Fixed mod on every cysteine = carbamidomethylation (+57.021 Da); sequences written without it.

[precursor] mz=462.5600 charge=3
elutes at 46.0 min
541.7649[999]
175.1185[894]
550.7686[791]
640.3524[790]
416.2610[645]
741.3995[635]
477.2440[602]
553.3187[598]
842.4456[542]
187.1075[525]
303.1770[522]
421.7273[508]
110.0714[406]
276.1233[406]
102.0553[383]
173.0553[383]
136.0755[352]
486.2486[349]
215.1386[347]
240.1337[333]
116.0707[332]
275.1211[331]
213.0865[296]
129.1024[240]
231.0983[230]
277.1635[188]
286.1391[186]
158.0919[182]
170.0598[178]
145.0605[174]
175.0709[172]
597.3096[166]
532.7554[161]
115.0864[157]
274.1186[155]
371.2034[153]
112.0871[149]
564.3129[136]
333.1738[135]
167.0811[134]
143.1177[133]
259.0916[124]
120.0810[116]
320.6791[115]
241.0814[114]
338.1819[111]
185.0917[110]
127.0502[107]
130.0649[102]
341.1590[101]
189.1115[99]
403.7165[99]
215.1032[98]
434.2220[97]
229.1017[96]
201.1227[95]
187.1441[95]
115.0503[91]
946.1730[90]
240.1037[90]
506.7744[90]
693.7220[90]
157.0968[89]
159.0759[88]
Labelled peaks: 175.1185 is y1+ +R, 303.1770 is y2+ +Q, 416.2610 is y3+ +L, 553.3187 is y4+ +H, 277.1635 is y4++, 640.3524 is y5+ +S, 320.6791 is y5++, 741.3995 is y6+ +T, 371.2034 is y6++, 842.4456 is y7+ +T, 421.7273 is y7++, 486.2486 is y8++ +E, 550.7686 is y9++ +E, 173.0553 is b2+ +DG, 286.1391 is b3+ +L, 158.0919 is y1-NH3+, 477.2440 is y8-H2O++, 541.7649 is y9-H2O++, 145.0605 is a2+, 213.0865 is ET-H2O internal, 231.0983 is ET internal, 241.0814 is EE-H2O internal, 259.0916 is EE internal, 338.1819 is SHL internal, 102.0553 is E immonium, 110.0714 is H immonium, 112.0871 is R-NH3 immonium
Ranking:
* DGLEETTSHLQR 99%
PTMs: none; Error: -0.1 ppm; Cleavages seen: 10 of 11; Taxon: Homo sapiens; Measured neutral mass: 1384.658 Da

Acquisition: The biological source of the sample is Homo sapiens. Recorded for this sample: extract: depleted plasma, basic reversed-phase peptide fraction; fraction: 3. Digest: trypsin. Precursor fragmentation: HCD.